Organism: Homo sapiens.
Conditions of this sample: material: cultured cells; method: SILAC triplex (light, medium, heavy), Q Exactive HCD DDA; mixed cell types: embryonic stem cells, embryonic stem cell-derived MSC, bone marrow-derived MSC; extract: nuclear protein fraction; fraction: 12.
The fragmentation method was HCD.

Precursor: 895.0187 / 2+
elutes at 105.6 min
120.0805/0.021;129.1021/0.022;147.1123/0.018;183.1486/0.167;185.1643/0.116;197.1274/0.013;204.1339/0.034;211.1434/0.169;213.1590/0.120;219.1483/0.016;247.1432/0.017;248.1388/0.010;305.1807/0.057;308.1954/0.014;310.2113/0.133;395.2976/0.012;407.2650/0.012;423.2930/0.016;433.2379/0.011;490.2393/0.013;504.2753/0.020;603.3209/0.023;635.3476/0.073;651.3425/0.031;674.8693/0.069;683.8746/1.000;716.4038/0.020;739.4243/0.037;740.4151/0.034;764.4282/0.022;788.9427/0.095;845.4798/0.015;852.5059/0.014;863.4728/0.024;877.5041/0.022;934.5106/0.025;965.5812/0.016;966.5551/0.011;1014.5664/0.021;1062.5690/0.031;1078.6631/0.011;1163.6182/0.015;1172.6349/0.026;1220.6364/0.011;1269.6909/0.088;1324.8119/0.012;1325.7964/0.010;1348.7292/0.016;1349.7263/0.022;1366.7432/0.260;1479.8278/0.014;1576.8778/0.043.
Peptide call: VIPLPPGTHLLFAQTGK
Probability correct: 0.99
Alternative assignments: none in contention
Calculated mass: 1788.0298 Da
Mass error: -3.9 ppm
Protein's organism: Homo sapiens
Order taken from the database: G7-T8
Identified fragments:
120.0805/0.021 = F immonium;129.1021/0.022 = y1-18;147.1123/0.018 = y1;183.1486/0.167 = int(IP-28);185.1643/0.116 = a2;197.1274/0.013 = unknown;204.1339/0.034 = y2;211.1434/0.169 = int(IP);213.1590/0.120 = b2;219.1483/0.016 = unknown;247.1432/0.017 = unknown;248.1388/0.010 = unknown;305.1807/0.057 = y3;308.1954/0.014 = int(PLP);310.2113/0.133 = b3;395.2976/0.012 = a4;407.2650/0.012 = unknown;423.2930/0.016 = b4;433.2379/0.011 = y4;490.2393/0.013 = int(PPGTH);504.2753/0.020 = y5;603.3209/0.023 = int(PPGTHL);635.3476/0.073 = y12^2;651.3425/0.031 = y6;674.8693/0.069 = y13-18^2;683.8746/1.000 = y13^2;716.4038/0.020 = unknown;739.4243/0.037 = unknown;740.4151/0.034 = y14^2;764.4282/0.022 = y7;788.9427/0.095 = y15^2;845.4798/0.015 = y16^2;852.5059/0.014 = unknown;863.4728/0.024 = unknown;877.5041/0.022 = y8;934.5106/0.025 = unknown;965.5812/0.016 = unknown;966.5551/0.011 = unknown;1014.5664/0.021 = y9;1062.5690/0.031 = unknown;1078.6631/0.011 = unknown;1163.6182/0.015 = unknown;1172.6349/0.026 = y11;1220.6364/0.011 = unknown;1269.6909/0.088 = y12;1324.8119/0.012 = unknown;1325.7964/0.010 = unknown;1348.7292/0.016 = y13-18;1349.7263/0.022 = y13-17;1366.7432/0.260 = y13;1479.8278/0.014 = y14;1576.8778/0.043 = y15.